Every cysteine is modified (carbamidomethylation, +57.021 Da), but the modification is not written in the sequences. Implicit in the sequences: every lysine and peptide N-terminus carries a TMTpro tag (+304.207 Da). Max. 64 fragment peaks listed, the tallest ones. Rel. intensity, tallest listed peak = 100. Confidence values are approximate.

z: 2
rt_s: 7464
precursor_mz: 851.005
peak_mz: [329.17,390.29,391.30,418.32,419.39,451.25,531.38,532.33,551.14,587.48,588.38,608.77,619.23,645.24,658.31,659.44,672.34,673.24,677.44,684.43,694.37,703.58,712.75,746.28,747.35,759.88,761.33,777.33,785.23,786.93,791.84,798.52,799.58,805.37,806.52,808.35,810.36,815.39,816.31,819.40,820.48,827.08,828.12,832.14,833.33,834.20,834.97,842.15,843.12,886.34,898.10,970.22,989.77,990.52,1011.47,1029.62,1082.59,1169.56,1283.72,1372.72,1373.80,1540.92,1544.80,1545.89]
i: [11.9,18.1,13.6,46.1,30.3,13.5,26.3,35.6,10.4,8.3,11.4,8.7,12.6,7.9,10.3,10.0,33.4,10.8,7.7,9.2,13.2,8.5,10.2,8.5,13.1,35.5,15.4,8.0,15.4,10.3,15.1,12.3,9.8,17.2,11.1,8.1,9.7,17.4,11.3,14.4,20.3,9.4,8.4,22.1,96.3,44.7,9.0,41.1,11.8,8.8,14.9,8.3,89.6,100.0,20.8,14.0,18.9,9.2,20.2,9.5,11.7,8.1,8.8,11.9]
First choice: LNSPLSLPFVPGR (confidence 98%)
PTMs: only the fixed ones
Molecular formula: C73[13C]7H130N18[15N]2O20
Monoisotopic mass: 1699.9946 Da
Bond coverage: 5 of 12
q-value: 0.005
Protein match: Opiorphin prepropeptide (OPRPN, Q99935)
Position in protein: 57-69
Organism: Homo sapiens
Precursor neutral mass: 1699.995 Da
Order not fixed by the main ion series: P4-L7, P8-V10, P11-R13
Fragment annotation: y3 = 329.17, a1 = 390.29, b1 = 418.32, b2 = 532.33, b3 = 619.23, y6 = 672.34, y6 isotope = 673.24, precursor-H2O^2+ = 842.15, b7 = 1029.62, y10 = 1082.59, y11 = 1169.56, y12 = 1283.72, b10 = 1372.72

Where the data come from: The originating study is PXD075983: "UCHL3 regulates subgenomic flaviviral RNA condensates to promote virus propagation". Sample species: Homo sapiens. Proteolysis was carried out with trypsin. The mass spectrometer used was Q Exactive HF, with CID as the fragmentation method. Fragments were measured at unit resolution, so match them within 0.5 m/z.